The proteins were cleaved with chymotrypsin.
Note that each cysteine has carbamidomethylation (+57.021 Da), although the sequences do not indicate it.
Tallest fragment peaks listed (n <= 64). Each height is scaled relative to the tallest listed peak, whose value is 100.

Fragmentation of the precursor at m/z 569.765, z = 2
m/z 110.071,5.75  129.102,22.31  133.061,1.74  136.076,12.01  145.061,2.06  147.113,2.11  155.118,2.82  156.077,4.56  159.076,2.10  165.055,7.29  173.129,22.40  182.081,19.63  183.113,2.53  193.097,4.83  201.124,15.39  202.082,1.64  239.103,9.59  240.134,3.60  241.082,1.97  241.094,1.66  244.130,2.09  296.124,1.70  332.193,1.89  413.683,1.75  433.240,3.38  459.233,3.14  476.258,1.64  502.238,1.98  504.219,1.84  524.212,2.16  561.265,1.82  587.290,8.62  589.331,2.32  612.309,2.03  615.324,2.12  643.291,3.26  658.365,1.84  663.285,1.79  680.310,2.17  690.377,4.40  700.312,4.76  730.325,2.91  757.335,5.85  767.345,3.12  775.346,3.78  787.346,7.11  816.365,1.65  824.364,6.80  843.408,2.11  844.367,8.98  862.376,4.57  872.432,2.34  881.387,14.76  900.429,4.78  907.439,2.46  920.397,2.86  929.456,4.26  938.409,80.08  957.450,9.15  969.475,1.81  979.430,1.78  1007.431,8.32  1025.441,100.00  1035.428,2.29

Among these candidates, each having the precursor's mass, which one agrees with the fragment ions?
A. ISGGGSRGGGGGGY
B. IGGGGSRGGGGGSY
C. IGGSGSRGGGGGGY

A fits best. The b and y ions that match come to 15 for A, 3 for B and 12 for C.

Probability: 99%
Fragment annotation: 136.076 [imm(Y)]; 145.061 [SG internal]; 173.129 [a2]; 182.081 [y1]; 183.113 [b2-18]; 201.124 [b2]; 202.082 [SGG internal]; 239.103 [y2]; 240.134 [b3-18]; 296.124 [y3]; 504.219 [y13-18^2+]; 524.212 [y7]; 615.324 [b7]; 663.285 [y8-17]; 680.310 [y8]; 767.345 [y9]; 824.364 [y10]; 843.408 [b11]; 872.432 [a12]; 881.387 [y11]; 900.429 [b12]; 920.397 [y12-18]; 929.456 [a13]; 938.409 [y12]; 957.450 [b13]; 1007.431 [y13-18]; 1025.441 [y13]